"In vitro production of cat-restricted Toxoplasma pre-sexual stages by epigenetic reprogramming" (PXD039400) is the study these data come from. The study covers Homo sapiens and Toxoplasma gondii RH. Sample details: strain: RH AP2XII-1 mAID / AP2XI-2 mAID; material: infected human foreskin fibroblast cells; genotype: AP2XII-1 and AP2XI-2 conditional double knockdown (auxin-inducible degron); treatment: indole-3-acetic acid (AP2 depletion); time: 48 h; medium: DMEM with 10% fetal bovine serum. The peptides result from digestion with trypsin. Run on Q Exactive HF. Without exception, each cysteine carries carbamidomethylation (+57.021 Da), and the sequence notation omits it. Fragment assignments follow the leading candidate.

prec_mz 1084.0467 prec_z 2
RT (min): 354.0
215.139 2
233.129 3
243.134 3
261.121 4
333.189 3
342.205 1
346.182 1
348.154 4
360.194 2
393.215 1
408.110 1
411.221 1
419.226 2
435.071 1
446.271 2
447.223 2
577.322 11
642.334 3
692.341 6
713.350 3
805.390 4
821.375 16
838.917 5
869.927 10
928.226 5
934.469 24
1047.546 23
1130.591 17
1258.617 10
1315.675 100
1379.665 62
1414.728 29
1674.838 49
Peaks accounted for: y12-CH4SO 1315.675, y12 1379.665, y13-CH4SO 1414.728, y8 934.469, y9 1047.546, y10-CH4SO 1130.591, y7 821.375, y5 577.322, y15^2+ 869.927, y6 692.341, int(PY) 261.121, int(SPY) 348.154, b2 243.134, y3 333.189, int(PY-CO) 233.129, a2 215.139, y4 446.271, int(VSPY) 447.223, int(PYV) 360.194, int(MLT) 346.182, b3 342.205, b4-H2O 411.221
Leading candidate: ELVSPYVGQM(ox)LLEDMLTGR (prob. 0.99)
Mods: oxidation on M10 | Chemical formula: C94H155N23O31S2 | Calculated mass: 2166.0701 Da | Precursor mass error: +4.0 ppm | Share of listed intensity explained: 80% | Protein match: Pyruvate dehydrogenase E1 component subunit alpha (BN1205_006220, B9QC91) | Protein positions: 251-269 | Stretches of unproven order: E1-L2, P5-V7, G8-M10, T17-R19